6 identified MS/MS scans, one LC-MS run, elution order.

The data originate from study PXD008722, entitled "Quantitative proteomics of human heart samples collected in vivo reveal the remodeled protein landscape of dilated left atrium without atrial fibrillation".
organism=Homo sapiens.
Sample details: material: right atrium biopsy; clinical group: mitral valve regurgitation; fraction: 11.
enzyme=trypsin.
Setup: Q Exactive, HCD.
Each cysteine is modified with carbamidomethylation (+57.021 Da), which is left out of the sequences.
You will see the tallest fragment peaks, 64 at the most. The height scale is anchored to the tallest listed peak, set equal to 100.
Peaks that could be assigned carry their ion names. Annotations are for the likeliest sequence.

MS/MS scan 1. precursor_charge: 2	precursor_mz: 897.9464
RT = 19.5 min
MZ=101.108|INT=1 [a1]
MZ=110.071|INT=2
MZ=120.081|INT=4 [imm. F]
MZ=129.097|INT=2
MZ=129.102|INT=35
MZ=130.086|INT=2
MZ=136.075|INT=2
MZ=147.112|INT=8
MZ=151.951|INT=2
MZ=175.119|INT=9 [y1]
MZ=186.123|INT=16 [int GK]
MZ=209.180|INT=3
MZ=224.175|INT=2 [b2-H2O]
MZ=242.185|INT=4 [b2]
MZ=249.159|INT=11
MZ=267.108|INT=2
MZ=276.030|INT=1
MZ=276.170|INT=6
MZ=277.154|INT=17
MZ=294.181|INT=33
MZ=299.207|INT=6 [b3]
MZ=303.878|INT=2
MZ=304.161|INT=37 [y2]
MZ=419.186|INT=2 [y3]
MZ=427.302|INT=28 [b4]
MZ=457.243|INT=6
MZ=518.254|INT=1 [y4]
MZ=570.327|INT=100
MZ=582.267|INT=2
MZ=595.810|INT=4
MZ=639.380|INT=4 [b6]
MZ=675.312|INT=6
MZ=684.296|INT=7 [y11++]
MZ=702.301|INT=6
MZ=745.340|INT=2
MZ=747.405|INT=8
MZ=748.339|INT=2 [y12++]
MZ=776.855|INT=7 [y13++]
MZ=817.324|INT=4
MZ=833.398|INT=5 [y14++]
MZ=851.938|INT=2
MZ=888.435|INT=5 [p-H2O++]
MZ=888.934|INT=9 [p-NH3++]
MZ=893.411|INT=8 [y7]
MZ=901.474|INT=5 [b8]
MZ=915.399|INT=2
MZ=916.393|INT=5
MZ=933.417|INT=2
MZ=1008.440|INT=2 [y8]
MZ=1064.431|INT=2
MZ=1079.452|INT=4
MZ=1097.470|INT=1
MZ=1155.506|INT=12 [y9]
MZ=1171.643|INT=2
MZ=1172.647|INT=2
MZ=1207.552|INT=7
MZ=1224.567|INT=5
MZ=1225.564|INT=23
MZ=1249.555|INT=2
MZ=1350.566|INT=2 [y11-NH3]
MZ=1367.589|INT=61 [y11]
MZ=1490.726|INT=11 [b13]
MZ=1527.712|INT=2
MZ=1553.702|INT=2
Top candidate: KLGKPDFDCSKVDER isolated at M+1
Confidence in the match: 99%
Formula: C76H124N22O26S | Intensity explained: 43% | Bond coverage: 11 of 14 | Species: Homo sapiens

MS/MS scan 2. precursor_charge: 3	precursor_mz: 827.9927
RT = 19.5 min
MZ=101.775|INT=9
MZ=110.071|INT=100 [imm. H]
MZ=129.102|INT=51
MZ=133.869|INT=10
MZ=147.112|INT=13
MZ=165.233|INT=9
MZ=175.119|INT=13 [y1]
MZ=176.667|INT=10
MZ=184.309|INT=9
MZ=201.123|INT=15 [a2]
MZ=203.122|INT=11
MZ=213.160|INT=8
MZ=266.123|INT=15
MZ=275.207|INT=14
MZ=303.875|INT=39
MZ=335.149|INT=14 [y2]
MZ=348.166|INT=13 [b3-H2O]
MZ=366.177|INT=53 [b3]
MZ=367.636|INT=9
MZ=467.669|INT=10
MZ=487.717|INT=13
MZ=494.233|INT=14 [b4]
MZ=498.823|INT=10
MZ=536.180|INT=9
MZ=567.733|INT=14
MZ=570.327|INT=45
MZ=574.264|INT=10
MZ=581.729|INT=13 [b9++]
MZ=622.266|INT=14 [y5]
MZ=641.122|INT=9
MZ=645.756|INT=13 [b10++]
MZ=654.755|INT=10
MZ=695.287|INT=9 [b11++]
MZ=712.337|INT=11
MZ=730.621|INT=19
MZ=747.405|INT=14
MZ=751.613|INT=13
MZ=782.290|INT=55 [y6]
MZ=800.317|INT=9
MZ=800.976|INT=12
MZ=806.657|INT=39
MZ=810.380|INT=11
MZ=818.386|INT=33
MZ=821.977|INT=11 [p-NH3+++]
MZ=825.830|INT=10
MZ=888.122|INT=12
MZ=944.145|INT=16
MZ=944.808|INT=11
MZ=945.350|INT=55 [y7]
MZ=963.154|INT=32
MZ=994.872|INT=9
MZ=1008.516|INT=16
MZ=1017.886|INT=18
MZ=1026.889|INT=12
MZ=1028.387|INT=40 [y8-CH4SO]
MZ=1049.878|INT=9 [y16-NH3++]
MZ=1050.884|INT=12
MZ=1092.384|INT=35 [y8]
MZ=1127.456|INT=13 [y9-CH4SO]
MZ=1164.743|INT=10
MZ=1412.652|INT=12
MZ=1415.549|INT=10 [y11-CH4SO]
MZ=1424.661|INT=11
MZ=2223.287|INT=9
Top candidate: DLHQNCPHCQVM[+15.9949]YCSAECR isolated at M+1
Confidence in the match: 99%
Formula: C97H149N33O34S5 | Intensity explained: 42% | Bond coverage: 10 of 18 | Species: Homo sapiens

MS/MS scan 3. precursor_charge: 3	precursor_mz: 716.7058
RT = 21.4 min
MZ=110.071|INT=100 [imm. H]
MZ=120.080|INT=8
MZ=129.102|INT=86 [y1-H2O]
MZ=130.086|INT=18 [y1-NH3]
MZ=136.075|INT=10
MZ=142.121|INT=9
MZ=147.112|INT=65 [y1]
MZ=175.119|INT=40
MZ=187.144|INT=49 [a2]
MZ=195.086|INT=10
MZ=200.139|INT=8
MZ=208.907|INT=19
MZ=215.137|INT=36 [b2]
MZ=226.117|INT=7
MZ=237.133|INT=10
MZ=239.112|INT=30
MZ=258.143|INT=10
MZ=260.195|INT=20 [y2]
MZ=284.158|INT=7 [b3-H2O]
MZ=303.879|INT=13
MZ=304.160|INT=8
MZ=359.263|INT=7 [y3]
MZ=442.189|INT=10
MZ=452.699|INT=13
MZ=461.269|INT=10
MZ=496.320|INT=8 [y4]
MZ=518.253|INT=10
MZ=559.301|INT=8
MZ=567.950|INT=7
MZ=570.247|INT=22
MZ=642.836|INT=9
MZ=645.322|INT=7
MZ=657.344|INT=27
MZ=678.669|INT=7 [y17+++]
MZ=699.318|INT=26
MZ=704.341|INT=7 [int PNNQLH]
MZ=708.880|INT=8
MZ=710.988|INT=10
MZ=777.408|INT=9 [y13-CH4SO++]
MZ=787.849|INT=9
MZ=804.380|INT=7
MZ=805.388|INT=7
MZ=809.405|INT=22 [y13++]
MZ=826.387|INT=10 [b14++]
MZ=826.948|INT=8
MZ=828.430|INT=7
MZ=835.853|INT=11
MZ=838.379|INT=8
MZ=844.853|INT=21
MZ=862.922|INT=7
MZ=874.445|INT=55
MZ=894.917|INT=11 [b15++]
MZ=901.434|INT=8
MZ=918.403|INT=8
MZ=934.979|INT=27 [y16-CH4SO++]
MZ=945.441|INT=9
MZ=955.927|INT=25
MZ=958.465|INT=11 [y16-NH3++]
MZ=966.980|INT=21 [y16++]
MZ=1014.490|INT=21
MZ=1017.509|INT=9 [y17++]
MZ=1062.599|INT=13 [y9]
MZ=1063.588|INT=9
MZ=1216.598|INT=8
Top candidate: LTSEVHM[+15.9949]RDPNNQLHVIK isolated at M+1
Confidence in the match: 90%
Formula: C91H151N29O29S | Intensity explained: 48% | Bond coverage: 8 of 17 | Species: Homo sapiens

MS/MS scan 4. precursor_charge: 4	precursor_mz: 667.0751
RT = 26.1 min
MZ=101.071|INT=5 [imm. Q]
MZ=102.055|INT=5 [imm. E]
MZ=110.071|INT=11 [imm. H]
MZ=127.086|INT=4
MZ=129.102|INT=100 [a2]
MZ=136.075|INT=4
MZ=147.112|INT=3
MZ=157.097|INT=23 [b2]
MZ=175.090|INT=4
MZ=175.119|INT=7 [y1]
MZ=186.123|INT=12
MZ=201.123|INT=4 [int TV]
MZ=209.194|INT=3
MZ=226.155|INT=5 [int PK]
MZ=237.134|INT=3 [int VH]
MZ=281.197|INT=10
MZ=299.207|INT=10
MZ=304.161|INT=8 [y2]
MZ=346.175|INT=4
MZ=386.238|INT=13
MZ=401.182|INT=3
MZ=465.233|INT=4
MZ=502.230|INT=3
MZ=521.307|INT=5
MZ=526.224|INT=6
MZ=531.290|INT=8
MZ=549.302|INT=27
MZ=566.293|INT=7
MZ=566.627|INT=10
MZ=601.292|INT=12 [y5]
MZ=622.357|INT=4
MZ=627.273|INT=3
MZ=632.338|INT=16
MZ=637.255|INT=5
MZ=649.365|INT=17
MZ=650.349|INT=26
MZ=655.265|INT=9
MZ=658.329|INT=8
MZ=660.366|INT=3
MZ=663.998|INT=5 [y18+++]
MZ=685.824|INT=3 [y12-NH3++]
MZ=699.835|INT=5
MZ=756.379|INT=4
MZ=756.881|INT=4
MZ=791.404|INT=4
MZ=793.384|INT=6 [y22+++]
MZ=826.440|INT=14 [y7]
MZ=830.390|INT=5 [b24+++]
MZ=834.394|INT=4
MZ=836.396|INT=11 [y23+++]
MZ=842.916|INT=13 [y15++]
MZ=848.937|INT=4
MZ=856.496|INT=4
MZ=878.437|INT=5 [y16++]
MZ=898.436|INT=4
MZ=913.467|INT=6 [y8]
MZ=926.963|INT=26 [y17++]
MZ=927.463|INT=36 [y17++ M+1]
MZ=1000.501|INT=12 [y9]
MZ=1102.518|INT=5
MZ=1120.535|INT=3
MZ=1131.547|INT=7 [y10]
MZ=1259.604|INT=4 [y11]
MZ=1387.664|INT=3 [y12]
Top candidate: GVESSDVHPAPTVQQMSSPKPAEER isolated at M+2
Confidence in the match: 99%
Formula: C111H179N33O41S | Intensity explained: 56% | Bond coverage: 15 of 24 | Species: Homo sapiens

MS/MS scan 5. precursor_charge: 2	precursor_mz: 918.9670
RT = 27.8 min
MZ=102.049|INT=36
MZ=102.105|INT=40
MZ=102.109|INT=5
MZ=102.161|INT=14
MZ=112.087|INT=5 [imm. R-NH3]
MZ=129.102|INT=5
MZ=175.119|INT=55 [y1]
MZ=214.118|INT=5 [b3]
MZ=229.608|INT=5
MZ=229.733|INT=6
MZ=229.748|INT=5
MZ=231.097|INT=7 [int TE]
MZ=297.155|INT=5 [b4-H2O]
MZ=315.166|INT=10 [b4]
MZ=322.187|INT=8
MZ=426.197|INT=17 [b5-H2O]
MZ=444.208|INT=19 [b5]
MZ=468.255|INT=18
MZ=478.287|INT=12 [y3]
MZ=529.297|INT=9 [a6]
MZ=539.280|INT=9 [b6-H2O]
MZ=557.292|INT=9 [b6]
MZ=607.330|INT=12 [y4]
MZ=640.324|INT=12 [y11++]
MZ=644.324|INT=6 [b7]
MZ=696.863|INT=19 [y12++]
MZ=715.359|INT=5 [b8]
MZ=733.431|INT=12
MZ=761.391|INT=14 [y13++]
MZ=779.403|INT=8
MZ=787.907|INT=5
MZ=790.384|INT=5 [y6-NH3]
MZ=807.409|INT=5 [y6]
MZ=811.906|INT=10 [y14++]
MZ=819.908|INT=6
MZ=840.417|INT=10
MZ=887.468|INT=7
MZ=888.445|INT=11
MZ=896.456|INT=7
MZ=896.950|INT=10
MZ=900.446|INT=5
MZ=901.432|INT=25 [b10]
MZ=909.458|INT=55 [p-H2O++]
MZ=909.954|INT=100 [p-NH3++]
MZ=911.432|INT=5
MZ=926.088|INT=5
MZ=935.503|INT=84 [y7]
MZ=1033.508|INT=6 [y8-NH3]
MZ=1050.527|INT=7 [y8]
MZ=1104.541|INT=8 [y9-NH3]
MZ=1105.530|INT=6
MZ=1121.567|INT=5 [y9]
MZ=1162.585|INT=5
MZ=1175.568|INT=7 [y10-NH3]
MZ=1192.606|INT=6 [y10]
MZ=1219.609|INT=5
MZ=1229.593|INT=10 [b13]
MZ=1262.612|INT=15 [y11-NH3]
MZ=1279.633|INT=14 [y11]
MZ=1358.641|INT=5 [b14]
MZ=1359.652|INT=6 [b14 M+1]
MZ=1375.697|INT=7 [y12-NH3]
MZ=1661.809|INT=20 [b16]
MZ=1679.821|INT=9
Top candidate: GGVTEISAADKAEEFRR isolated at M+1
Confidence in the match: 99%
Formula: C77H126N24O28 | Intensity explained: 71% | Bond coverage: 12 of 16 | Species: Homo sapiens

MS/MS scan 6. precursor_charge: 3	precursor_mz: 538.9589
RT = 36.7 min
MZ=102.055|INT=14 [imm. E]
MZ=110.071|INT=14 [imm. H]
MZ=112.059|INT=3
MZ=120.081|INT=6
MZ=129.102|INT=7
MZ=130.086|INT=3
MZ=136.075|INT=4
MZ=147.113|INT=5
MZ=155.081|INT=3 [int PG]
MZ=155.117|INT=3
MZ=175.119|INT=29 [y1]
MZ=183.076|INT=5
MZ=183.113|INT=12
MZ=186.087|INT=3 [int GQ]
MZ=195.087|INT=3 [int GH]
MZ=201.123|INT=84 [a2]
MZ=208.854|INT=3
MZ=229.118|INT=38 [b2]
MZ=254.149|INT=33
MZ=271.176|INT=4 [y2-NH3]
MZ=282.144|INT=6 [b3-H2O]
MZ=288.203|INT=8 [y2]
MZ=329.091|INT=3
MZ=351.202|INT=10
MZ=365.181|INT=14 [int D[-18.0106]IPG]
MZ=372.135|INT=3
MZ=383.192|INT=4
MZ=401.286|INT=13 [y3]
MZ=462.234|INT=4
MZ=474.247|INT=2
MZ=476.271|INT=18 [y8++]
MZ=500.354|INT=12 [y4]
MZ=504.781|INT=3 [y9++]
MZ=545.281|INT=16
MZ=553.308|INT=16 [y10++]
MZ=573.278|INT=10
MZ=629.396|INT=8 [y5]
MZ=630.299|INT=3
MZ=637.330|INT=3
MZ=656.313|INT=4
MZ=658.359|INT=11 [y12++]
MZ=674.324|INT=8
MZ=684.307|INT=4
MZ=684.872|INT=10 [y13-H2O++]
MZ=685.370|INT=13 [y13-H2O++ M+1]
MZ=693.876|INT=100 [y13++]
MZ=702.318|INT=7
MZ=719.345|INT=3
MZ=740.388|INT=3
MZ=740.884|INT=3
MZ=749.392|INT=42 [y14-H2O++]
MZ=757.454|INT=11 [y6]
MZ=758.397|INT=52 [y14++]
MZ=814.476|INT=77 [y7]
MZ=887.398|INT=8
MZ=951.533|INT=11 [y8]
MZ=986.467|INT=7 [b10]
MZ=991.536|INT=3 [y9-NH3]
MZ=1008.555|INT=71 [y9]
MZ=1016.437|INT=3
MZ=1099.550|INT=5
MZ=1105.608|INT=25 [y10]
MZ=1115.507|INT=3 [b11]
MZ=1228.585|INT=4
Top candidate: VEAD[-18.0106]IPGHGQEVLIR
Confidence in the match: 85%
Other candidates: another sequence or form (15%)
Formula: C71H115N21O22 | Intensity explained: 79% | Bond coverage: 13 of 14 | Species: Homo sapiens